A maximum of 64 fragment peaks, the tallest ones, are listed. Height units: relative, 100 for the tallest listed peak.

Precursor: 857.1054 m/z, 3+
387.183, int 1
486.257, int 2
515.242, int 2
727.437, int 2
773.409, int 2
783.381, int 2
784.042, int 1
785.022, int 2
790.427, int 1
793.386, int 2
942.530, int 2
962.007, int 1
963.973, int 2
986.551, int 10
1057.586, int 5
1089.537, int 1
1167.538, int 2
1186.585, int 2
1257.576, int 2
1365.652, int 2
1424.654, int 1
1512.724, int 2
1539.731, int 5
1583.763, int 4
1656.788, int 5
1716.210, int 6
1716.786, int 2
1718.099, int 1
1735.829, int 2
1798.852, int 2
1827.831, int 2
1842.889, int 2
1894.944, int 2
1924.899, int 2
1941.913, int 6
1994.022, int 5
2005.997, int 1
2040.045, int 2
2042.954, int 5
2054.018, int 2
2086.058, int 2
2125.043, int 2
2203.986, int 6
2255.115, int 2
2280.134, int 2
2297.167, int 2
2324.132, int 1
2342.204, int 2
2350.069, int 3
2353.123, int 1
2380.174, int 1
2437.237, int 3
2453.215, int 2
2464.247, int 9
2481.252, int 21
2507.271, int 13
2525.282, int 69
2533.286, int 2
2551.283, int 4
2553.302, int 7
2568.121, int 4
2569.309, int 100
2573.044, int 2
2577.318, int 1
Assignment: none found

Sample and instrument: The sample was taken from Mus musculus. The sample: material: sperm from caudal epididymis; time: 8 weeks old; multiplexed genotypes: Tmem232 knockout and wild type. Digest: trypsin. Measured on timsTOF Pro. Peaks come from MaxQuant's processed lists, in which most multiply charged fragments are given as 1+.